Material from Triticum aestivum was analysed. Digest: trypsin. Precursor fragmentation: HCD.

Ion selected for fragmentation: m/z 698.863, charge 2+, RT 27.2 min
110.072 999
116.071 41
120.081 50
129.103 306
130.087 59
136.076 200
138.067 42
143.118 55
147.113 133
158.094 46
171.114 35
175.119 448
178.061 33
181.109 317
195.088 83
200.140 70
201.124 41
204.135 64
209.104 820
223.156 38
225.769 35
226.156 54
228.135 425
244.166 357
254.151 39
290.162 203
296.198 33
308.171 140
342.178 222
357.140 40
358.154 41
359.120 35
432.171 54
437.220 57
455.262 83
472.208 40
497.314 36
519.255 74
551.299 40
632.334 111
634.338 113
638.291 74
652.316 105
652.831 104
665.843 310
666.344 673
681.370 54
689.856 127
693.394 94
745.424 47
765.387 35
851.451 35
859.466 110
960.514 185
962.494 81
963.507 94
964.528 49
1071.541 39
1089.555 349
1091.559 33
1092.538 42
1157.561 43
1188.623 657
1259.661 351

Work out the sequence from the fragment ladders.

At charge 2+, a precursor m/z of 698.863 gives a neutral mass of 1395.711 Da.

y-ion ladder, read starting at the C-terminus, from H2O plus a proton (19.018):
y1 175.119: +156.101 = R
y 519.255: +344.136 = a gap (residues unknown)
y 632.334: +113.079 = L/I
y 745.424: +113.090 = L/I
y 859.466: +114.042 = N
y 960.514: +101.048 = T
y 1089.555: +129.041 = E
y 1188.623: +99.068 = V
y 1259.661: +71.038 = A
What is left from the last y ion to MH+: 137.06 = H

b-ion series, N-terminus onward, starting at 1.007 (a proton):
b2 209.104: +208.097 = a mass that would fit A + H
b3 308.171: +99.067 = V
b4 437.220: +129.049 = E
b6 652.316: +215.096 = a mass that would fit N + T, or Q + S
b7 765.387: +113.071 = L/I

These steps get as far as HAVETNLL<gap 344.136>R, leaving the gaps open. L stands for leucine or isoleucine, which have the same mass.

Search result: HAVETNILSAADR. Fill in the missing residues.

344.136 Da is SAAD, whose residues add up to 344.133.
Peptide mass: 1395.711 Da (calculated).

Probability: 99%
Fragment matches: H immonium at 110.072; b2 at 209.104; y11 at 1188.623; y1 at 175.119; int(NI) at 228.135; y12 at 1259.661; y10 at 1089.555; a2 at 181.109; b3-H2O at 290.162; y9 at 960.514; b3 at 308.171; parent-H2O++ at 689.856; y6 at 632.334; y8 at 859.466; b6 at 652.316; y5 at 519.255; int(NI-CO) at 200.140; b4 at 437.220; int(AV-CO) at 143.118; y7 at 745.424; y1-NH3 at 158.094; int(LS) at 201.124; y10-H2O at 1071.541; int(AV) at 171.114; b7 at 765.387